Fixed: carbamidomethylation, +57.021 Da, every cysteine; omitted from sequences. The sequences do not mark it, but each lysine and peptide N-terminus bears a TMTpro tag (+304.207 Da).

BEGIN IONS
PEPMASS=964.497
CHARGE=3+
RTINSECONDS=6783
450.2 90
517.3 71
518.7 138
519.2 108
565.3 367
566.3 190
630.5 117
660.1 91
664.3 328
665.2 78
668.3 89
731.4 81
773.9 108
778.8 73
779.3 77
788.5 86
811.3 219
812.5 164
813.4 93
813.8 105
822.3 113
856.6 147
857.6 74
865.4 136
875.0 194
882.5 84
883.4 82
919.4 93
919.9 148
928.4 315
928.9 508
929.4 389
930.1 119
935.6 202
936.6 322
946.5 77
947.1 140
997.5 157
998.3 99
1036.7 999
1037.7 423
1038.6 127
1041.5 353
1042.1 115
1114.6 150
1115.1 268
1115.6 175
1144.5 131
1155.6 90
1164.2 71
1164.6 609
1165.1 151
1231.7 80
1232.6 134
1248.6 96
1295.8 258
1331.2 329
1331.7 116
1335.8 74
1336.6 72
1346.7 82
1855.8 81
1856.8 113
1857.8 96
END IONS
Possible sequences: {"VLLTGFTPDSPLDSFDAFVDFAGR": 0.99}
PTMs: only the fixed ones
Elemental formula: C128[13C]7H200N28[15N]2O40
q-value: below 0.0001
Protein's organism: Streptomyces formicae
Observed mass: 2890.469 Da
Residues the ladder does not order: V1-L2, P8-S10, P11-L12, D13-S14, F21-R24
Annotated peaks: 450.2 [y4], 517.3 [b2], 565.3 [y5], 630.5 [b3], 664.3 [y6], 665.2 [y6 isotope], 731.4 [b4], 773.9 [b12^2+], 779.3 [y14^2+], 788.5 [b5], 811.3 [y7], 822.3 [y15^2+ or b13-H2O^2+], 865.4 [y8-NH3 or b14-H2O^2+], 882.5 [y8], 919.4 [y17-H2O^2+], 928.9 [y17^2+], 935.6 [b6], 997.5 [y9], 998.3 [y9 isotope], 1036.7 [b7], 1037.7 [b7 isotope], 1041.5 [b17^2+], 1115.1 [b18^2+], 1144.5 [y10], 1164.6 [b19^2+], 1335.8 [b10], 1336.6 [b10 isotope], 1346.7 [y12], 1855.8 [y17], 1856.8 [y17 isotope]

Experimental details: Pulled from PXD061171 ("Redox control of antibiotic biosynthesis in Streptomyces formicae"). This sample is of Streptomyces formicae origin. Cleavage enzyme: trypsin. MS2 spectra: CID, acquired on Orbitrap Eclipse. Expect fragment mass errors of up to 0.5 m/z.